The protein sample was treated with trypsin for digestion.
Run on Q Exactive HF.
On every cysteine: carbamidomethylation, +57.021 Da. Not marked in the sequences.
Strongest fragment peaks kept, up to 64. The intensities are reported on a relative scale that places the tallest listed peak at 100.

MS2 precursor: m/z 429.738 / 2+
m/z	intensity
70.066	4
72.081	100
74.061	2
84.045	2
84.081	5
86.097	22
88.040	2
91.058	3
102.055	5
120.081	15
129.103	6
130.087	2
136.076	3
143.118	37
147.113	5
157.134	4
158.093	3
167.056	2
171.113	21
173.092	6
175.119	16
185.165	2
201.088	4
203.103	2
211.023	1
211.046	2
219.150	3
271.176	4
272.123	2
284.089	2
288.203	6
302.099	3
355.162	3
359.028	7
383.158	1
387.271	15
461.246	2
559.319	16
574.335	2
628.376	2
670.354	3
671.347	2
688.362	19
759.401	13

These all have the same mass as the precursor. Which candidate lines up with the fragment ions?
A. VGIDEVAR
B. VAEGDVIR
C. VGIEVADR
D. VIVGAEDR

The answer is B, VAEGDVIR. Compare the matched b and y ions: 2 for A, 7 for B, 2 for C and 2 for D.

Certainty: very strong
Labelled peaks: 175.119 y_1 +R, 288.203 y_2 +I, 387.271 y_3 +V, 559.319 y_5 +GD, 688.362 y_6 +E, 759.401 y_7 +A, 171.113 b_2 +VA, 158.093 y_1-17, 271.176 y_2-17, 670.354 y_6-18, 143.118 a_2, 173.092 int. AE-28, 201.088 int. AE, 272.123 int. GDV, 284.089 int. EGD-18, 302.099 int. EGD, 72.081 imm V, 84.045 imm E-18, 86.097 imm L/I, 88.040 imm D, 102.055 imm E